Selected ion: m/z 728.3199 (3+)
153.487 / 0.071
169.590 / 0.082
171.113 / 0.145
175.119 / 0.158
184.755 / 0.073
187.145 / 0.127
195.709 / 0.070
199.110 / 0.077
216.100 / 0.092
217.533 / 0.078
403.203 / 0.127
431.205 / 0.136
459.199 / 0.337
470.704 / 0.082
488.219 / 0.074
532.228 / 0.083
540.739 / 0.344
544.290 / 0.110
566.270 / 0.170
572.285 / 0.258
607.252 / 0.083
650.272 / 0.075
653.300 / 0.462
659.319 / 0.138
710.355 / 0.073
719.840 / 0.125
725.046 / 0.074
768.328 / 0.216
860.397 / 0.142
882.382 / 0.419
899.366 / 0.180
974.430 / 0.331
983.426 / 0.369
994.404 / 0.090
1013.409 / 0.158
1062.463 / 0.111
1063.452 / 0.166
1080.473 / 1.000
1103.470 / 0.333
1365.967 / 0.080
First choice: SSFHISSNNEPTNDSYNNR
Conf.: confident, 99%
PTMs: none; Backbone bonds with an ion: 13 of 18
Peaks accounted for:
175.12 → y1
216.10 → int. TN
403.20 → y3
431.21 → a4
459.20 → b4
532.23 → y9-NH3++
540.74 → y9++
544.29 → a5
566.27 → y4
572.29 → b5
653.30 → y5
659.32 → b6
768.33 → y6
860.40 → b8
882.38 → y7
974.43 → b9
983.43 → y8
1062.46 → y9-H2O
1063.45 → y9-NH3
1080.47 → y9
1103.47 → b10

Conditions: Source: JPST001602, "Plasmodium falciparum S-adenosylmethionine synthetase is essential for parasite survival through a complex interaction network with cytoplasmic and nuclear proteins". Digested with trypsin. Peptides were fragmented with HCD.